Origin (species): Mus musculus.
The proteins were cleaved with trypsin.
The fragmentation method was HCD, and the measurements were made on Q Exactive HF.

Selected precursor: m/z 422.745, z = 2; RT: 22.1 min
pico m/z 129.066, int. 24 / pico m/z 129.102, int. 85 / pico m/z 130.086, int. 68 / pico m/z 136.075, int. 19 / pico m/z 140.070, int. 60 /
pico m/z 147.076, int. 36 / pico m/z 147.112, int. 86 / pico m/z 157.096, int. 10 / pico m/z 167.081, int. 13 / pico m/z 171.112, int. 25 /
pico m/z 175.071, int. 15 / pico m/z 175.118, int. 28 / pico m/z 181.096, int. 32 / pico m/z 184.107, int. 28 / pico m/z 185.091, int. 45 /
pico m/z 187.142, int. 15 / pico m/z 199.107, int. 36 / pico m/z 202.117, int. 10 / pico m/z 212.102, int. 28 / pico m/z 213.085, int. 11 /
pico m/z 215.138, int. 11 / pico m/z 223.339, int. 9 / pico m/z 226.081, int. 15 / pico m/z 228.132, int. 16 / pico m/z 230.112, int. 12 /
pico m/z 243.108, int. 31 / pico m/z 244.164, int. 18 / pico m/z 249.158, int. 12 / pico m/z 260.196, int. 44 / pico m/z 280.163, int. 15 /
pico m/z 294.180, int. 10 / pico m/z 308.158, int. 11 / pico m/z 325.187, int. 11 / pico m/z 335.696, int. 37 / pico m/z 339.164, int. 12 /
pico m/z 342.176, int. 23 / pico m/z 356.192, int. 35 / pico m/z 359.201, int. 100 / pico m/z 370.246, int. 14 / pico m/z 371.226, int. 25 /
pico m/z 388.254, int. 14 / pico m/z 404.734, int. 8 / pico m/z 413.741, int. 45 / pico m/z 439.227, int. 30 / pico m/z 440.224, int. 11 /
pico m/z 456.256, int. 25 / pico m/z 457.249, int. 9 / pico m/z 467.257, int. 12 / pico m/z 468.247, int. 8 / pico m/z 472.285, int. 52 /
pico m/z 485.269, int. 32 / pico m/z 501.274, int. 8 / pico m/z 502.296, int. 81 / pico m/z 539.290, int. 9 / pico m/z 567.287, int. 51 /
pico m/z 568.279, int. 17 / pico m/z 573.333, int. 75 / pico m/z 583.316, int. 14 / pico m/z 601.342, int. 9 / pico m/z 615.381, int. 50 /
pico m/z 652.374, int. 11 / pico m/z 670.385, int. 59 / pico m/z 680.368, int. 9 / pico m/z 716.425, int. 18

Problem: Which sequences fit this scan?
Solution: QTLNQLK
Estimated confidence: very high
Not ruled out: none found

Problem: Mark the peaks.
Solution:
147.112  y1
260.196  y2
388.254  y3
502.296  y4
615.381  y5
716.425  y6
230.112  b2
129.102  y1-H2O
130.086  y1-NH3
370.246  y3-H2O
371.226  y3-NH3
485.269  y4-NH3
212.102  b2-H2O
213.085  b2-NH3
325.187  b3-H2O
439.227  b4-H2O
567.287  b5-H2O
680.368  b6-H2O
202.117  a2
413.741  prec-H2O^2
356.192  LNQ internal